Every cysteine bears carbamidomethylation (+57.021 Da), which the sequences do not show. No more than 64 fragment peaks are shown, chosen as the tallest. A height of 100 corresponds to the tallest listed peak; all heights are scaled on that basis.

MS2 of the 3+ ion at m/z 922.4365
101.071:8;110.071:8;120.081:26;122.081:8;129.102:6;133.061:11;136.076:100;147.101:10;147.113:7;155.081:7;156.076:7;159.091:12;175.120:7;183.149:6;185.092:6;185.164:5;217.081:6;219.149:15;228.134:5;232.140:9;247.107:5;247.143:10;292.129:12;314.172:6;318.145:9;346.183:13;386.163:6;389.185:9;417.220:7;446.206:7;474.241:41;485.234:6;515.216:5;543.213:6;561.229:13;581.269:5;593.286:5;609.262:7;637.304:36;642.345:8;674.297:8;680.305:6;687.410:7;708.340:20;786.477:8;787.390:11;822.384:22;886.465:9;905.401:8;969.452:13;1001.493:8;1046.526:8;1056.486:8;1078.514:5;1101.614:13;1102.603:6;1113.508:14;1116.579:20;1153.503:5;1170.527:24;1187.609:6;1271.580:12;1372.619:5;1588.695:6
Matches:
- GAYPGYAGDLLVDTTTGGSFNAYGANGR (99%)
Elemental formula: C121H177N33O42; Matched intensity: 63%
Fragment ions: y1 = 175.120 | y2 = 232.140 | y3 = 346.183 | y4 = 417.220 | y5 = 474.241 | y6 = 637.304 | y7 = 708.340 | y8 = 822.384 | y9 = 969.452 | y9^2+ = 485.234 | y10 = 1056.486 | y11 = 1113.508 | y12 = 1170.527 | y13 = 1271.580 | y14 = 1372.619 | y16 = 1588.695 | b3 = 292.129 | b4 = 389.185 | b5 = 446.206 | b6 = 609.262 | b7 = 680.305 | b11 = 1078.514 | y12-17 = 1153.503 | a2 = 101.071 | a6 = 581.269 | int. PG = 155.081 | int. DT = 217.081 | int. YPG = 318.145 | int. PGYAGD = 561.229 | imm(F) = 120.081 | imm(Y) = 136.076

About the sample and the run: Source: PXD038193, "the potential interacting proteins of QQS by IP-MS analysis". Sample from Arabidopsis thaliana. The sample: material: anthers; time: flower stage 12-15; genotype: QQS overexpression (35S:QQS-GFP); extract: anti-GFP immunoprecipitation. Enzymatic digestion was performed using trypsin. MS/MS on LTQ, fragmentation by HCD.